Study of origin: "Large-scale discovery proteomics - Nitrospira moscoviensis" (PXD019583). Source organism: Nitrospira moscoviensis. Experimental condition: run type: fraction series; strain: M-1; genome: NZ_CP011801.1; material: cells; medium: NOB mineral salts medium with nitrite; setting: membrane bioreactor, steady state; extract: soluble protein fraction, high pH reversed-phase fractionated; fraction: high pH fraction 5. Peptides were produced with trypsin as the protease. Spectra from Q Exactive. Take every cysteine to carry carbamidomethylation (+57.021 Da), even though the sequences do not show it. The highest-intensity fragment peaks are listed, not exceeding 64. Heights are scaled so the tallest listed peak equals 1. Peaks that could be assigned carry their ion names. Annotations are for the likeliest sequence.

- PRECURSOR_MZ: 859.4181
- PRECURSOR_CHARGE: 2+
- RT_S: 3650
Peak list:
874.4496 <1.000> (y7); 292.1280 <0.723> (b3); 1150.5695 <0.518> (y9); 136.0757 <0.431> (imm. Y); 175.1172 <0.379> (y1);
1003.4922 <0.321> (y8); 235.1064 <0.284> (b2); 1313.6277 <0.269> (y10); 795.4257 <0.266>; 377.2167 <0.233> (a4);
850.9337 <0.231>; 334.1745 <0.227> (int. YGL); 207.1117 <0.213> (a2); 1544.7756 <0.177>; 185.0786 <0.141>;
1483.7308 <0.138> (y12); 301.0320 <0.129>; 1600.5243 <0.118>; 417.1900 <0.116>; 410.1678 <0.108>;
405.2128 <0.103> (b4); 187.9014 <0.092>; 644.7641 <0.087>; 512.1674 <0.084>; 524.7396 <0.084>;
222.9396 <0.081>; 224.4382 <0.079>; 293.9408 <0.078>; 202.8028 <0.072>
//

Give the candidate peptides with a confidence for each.
* AYGLYFEPLNCSKR 99%

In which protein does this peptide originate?
Peroxiredoxin (bcp2, A0A0K2GIB3), residues 107 to 120.